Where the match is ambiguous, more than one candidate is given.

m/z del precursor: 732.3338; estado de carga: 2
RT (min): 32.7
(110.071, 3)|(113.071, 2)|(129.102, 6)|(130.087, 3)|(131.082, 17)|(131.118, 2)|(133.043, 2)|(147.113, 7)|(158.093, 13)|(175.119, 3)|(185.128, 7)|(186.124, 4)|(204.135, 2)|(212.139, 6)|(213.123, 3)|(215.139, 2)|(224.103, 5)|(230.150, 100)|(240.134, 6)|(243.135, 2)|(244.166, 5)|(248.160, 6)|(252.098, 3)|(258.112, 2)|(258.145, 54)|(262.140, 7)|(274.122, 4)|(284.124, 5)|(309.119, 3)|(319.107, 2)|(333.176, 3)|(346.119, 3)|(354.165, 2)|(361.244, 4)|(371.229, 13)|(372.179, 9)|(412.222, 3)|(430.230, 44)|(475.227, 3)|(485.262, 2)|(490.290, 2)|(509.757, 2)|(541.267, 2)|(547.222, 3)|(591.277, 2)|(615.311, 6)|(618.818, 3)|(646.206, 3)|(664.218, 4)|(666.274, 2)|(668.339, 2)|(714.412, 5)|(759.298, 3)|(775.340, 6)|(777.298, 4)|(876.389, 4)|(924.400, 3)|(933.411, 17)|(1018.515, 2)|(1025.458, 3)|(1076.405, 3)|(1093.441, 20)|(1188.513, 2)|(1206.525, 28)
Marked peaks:
mz,ion
129.102,y1-H2O
130.087,y1-NH3
131.082,a1
133.043,imm. C(cam)
147.113,y1
230.150,a2
240.134,b2-H2O
258.145,b2
262.140,y2
274.122,int(LC[Carbamidomethyl])
284.124,int(PAD)
319.107,int(C[Carbamidomethyl]GT)
333.176,y3
346.119,int(C[Carbamidomethyl]GQ)
371.229,b3
412.222,y4-H2O
430.230,y4
541.267,y5-NH3
547.222,y10 2+
615.311,y6
775.340,y7
876.389,y8
933.411,y9
1076.405,y10-NH3
1093.441,y10
1188.513,y11-H2O
1206.525,y11
Best candidate: [Carbamidomethyl]-TVLC[Carbamidomethyl]GTC[Carbamidomethyl]GQPADK
Probability: 0.65
Measured neutral mass: 1462.653 Da

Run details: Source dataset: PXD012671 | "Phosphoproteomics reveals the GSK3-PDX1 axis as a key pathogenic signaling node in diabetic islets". Organisms in this study: Homo sapiens and Mus musculus. Sample details: material: pancreatic islets. Proteolysis: trypsin. Instrument used: Q Exactive. Fragmentation used: HCD.